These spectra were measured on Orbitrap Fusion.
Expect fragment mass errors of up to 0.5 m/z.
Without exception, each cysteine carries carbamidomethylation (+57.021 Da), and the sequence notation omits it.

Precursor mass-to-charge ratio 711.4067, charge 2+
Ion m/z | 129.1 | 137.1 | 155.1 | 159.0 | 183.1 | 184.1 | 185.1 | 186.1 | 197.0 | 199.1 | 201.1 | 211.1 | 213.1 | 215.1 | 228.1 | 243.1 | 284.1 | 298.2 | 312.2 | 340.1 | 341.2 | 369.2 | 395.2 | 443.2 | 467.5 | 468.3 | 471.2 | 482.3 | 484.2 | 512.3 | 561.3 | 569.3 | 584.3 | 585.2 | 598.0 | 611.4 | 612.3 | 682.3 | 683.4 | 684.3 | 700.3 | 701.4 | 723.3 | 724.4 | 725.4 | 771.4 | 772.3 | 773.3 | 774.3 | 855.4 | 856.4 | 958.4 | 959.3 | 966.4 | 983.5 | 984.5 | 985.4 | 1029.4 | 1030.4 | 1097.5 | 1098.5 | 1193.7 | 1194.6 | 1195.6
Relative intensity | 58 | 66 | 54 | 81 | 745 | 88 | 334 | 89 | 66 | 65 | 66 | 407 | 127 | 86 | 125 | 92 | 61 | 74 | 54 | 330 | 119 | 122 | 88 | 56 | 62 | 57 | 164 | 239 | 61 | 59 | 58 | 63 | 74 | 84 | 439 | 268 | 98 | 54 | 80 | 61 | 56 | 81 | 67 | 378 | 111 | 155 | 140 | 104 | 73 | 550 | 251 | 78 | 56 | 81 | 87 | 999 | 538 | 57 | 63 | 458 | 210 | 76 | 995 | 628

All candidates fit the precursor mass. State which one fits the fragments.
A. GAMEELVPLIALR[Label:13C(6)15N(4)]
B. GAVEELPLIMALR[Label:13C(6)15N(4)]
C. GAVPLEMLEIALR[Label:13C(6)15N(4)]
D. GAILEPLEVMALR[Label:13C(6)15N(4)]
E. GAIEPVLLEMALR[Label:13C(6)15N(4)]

C: GAVPLEMLEIALR[Label:13C(6)15N(4)]. Matches (b and y ions) = 6 for A, 9 for B, 14 for C, 6 for D and 7 for E.

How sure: confident, 99%
Annotated peaks: 129.1 is b2, 185.1 is y1, 228.1 is b3, 298.2 is y2, 369.2 is y3, 482.3 is y4, 598.0 is y10++, 611.4 is y5, 612.3 is y5 iso1, 683.4 is y12++, 724.4 is y6, 725.4 is y6 iso1, 855.4 is y7, 856.4 is y7 iso1, 966.4 is y8-H2O, 984.5 is y8, 985.4 is y8 iso1, 1097.5 is y9, 1098.5 is y9 iso1, 1194.6 is y10, 1195.6 is y10 iso1